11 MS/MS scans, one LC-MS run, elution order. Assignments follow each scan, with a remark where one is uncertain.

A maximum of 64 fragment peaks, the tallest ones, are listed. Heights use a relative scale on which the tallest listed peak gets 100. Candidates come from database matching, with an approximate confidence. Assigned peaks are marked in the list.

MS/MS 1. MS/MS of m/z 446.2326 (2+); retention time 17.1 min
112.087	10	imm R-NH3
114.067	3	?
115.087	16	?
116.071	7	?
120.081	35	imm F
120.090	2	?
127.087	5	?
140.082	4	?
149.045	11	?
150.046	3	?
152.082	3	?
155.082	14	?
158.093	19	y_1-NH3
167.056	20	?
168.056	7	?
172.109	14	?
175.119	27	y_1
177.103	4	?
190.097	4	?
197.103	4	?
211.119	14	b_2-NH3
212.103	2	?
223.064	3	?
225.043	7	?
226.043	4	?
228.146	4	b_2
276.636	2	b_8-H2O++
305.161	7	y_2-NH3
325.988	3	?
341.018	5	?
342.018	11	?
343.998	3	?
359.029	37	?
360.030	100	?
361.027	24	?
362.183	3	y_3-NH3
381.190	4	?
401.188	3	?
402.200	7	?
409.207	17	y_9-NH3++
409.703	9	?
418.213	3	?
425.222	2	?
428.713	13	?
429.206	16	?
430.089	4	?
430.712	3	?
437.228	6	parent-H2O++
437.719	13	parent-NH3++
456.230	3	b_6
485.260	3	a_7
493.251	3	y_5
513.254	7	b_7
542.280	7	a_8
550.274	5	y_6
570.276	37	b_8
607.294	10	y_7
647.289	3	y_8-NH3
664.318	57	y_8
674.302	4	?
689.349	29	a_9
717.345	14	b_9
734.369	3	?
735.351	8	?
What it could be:
#1 GR[Methyl]GGGGGGFR	very likely, 90%

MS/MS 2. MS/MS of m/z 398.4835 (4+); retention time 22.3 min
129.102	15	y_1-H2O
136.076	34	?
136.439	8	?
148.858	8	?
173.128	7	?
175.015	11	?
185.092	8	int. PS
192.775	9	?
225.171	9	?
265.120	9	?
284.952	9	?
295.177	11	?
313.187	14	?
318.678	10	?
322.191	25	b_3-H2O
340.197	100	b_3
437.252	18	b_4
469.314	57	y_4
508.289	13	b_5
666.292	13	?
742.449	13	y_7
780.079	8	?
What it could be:
#1 KPNPAPSGVTATPPKK isolated at M+1	very likely, 90%
From protein: GEX Interacting protein (gei-6, O16310)

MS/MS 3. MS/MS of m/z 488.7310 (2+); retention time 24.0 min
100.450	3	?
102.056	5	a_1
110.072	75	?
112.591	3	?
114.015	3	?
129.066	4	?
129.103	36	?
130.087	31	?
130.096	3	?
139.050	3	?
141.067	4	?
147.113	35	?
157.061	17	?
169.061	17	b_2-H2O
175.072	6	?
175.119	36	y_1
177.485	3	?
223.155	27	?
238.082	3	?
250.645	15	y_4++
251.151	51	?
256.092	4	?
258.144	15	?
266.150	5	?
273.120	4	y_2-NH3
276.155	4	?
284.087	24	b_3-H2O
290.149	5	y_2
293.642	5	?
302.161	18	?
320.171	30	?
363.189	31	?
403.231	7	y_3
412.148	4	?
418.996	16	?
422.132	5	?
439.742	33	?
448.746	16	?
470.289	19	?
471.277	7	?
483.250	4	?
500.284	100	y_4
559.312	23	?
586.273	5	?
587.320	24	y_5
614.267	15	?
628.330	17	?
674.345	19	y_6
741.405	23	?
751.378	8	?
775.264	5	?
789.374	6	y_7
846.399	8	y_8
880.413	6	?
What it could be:
#1 EGDSSPIDR isolated at M+1	very likely, 90%
From protein: Tight junction protein ZO-1 (zoo-1, Q8I103)

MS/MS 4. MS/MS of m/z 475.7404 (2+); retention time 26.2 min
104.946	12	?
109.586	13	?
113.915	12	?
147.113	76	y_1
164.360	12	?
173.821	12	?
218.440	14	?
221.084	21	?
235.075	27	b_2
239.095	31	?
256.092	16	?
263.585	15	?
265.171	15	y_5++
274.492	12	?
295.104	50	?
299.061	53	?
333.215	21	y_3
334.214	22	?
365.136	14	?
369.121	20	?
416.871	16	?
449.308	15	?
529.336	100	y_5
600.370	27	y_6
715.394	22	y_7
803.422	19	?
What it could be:
#1 M[Oxidation]SDAPVSVK isolated at M+1	near certain, 99%
From protein: Flocculation protein FLO11-like (CELE_ZK154.5, Q94314)

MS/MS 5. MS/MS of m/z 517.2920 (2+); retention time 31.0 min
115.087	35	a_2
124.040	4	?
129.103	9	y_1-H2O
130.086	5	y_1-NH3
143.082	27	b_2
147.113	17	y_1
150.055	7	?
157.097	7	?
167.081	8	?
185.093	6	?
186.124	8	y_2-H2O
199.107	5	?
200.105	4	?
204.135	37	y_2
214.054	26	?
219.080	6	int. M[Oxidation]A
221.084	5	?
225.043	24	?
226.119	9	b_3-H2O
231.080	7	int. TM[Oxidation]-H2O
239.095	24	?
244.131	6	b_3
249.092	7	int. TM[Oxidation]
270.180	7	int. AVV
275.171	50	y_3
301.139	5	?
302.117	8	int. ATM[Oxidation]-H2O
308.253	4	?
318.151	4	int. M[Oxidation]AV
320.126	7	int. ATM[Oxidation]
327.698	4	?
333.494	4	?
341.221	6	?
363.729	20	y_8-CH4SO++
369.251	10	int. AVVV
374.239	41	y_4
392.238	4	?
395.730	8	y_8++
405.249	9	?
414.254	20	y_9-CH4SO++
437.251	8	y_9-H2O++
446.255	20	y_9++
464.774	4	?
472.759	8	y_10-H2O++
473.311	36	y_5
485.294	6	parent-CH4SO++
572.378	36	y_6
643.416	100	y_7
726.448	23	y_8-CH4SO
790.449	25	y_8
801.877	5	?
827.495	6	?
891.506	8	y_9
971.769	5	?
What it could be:
#1 AATM[Oxidation]AVVVAGK	near certain, 99%
From protein: Mitotic checkpoint serine/threonine-protein kinase bub-1 (bub-1, Q21776); Cleavage: one end was not made by the enzyme

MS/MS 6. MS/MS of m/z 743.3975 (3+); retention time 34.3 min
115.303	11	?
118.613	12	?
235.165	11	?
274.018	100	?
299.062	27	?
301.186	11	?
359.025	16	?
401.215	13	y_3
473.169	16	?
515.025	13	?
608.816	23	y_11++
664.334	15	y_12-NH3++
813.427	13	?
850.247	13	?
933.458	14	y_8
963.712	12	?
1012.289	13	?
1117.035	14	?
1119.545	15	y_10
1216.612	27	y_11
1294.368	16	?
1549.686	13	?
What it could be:
#1 KSLAANQAVQPSVTESSKPER isolated at M+1	toss-up, 60%

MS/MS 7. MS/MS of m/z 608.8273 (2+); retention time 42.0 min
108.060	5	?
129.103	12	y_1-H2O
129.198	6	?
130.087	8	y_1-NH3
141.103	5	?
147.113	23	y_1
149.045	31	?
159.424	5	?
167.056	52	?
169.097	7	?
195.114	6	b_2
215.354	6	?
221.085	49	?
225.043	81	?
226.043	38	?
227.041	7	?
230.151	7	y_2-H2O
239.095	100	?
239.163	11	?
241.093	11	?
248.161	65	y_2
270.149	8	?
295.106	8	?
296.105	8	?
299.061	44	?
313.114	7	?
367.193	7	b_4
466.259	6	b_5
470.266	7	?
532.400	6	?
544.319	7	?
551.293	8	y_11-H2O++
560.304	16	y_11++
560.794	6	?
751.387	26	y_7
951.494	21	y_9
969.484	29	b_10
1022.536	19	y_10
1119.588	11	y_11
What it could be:
#1 PPATVTLSSDTK	near certain, 99%
From protein: Mitotic checkpoint serine/threonine-protein kinase bub-1 (bub-1, Q21776); Cleavage: one end was not made by the enzyme

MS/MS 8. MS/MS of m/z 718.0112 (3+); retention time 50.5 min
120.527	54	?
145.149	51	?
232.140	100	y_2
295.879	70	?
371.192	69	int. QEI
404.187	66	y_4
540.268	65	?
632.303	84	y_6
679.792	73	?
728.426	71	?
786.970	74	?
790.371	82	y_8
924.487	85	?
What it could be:
#1 IKQEIPSSEC[Carbamidomethyl]STASLDGDGR isolated at M+2	toss-up, 60%

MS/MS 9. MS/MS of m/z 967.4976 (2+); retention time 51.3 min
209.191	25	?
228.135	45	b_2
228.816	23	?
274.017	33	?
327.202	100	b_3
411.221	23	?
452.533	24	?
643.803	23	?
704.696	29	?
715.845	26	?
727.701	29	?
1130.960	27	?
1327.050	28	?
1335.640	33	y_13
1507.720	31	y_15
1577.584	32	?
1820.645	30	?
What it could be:
#1 NLVVTATTTNNTNATNAGR isolated at M+1	toss-up, 60%

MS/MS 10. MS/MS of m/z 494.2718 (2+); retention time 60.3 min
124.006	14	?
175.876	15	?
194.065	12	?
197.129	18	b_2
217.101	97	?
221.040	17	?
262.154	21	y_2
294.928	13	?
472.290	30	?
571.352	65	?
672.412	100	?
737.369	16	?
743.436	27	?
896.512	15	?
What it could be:
#1 VPAERATSR isolated at M+1	long shot, 35%

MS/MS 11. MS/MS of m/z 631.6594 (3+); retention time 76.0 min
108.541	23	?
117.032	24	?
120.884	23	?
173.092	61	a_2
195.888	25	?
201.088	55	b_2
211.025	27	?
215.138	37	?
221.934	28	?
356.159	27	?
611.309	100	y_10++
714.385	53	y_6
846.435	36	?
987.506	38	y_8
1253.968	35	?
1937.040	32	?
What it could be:
#1 AELEINPHLC[Carbamidomethyl]PQSLNR isolated at M+2	very likely, 85%
From protein: Egg-laying defective protein 27 (egl-27, Q09228)

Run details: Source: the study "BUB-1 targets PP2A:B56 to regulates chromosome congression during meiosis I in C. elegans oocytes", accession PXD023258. This sample is of Caenorhabditis elegans origin. Conditions of this sample: material: embryo extract; genotype: endogenous GFP-tagged BUB-1; treatment: GFP nanobody pull-down. Proteins were subjected to digestion with trypsin. MS used: Q Exactive Plus.